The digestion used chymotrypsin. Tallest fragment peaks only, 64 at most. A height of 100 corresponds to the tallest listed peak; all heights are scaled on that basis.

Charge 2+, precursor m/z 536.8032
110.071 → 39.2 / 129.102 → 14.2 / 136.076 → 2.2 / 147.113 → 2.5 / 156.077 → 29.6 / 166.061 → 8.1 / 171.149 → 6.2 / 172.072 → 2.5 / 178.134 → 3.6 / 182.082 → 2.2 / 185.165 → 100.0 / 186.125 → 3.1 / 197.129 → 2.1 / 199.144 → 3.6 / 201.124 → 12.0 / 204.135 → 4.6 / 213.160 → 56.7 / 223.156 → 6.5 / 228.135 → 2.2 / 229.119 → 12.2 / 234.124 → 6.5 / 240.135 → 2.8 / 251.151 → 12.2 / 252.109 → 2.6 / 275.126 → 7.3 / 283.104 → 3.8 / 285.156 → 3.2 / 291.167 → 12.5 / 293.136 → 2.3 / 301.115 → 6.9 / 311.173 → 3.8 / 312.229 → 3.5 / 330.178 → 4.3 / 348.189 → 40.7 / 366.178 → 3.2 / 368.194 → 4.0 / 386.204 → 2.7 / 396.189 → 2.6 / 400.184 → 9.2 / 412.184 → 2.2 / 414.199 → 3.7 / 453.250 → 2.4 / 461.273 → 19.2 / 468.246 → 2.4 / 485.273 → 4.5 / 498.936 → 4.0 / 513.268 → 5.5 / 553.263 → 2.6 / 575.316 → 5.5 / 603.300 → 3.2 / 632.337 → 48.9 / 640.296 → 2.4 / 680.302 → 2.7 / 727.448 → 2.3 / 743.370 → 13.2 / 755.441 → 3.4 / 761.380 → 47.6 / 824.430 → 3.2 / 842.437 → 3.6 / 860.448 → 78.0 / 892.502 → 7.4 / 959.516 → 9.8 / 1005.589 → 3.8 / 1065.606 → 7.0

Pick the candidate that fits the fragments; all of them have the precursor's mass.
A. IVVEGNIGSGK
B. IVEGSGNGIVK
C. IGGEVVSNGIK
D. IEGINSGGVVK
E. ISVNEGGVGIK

The answer is A. Matched b and y ions by option: 12 for A, 4 for B, 3 for C, 2 for D and 3 for E.

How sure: firm, 99%
Fragment assignments: 129.102 = y1-H2O, 147.113 = y1, 171.149 = int VV-CO, 172.072 = int GN, 185.165 = a2, 186.125 = y2-H2O, 199.144 = int VV, 201.124 = int VE-CO, 204.135 = y2, 213.160 = b2, 228.135 = int NI, 229.119 = int VE, 283.104 = int EGN-H2O, 285.156 = int GNI, 291.167 = y3, 301.115 = int EGN, 312.229 = b3, 330.178 = y4-H2O, 348.189 = y4, 400.184 = int VEGN, 414.199 = int EGNI, 461.273 = y5, 575.316 = y6, 632.337 = y7, 743.370 = y8-H2O, 761.380 = y8, 842.437 = y9-H2O, 860.448 = y9, 959.516 = y10